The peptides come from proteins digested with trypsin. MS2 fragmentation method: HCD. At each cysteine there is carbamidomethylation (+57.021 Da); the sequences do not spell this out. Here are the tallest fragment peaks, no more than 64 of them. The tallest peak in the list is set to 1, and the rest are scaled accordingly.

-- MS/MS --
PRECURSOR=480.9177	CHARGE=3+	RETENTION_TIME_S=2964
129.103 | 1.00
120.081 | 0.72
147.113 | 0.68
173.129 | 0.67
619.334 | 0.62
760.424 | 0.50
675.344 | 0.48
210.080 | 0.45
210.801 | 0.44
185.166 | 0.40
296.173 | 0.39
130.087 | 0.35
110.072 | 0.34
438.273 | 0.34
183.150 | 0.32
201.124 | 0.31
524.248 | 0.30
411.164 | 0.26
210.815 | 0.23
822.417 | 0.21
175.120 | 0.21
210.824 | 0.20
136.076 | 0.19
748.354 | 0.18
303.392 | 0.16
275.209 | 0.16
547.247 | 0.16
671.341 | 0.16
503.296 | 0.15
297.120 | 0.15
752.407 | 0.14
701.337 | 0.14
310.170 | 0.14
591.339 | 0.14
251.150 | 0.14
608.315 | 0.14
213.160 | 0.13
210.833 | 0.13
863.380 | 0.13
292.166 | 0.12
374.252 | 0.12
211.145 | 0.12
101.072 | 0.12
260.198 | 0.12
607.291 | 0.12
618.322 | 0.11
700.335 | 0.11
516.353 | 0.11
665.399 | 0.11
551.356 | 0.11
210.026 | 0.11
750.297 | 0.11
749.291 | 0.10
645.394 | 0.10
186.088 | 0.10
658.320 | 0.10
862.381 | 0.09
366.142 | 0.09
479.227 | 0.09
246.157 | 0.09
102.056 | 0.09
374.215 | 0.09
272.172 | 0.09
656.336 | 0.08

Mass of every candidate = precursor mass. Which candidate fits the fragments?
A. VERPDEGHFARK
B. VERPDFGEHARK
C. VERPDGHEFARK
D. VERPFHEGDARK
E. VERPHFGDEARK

Choose E, VERPHFGDEARK.

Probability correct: 0.99
Identified fragments: imm. E = 102.056, imm. H = 110.072, imm. F = 120.081, y1-H2O = 129.103, y1-NH3 = 130.087, y1 = 147.113, a2 = 201.124, b5++ = 310.170, y3 = 374.252, y4 = 503.296, a5 = 591.339, y5 = 618.322, b5 = 619.334, y6-NH3 = 658.320, y11++ = 671.341, y6 = 675.344, y7 = 822.417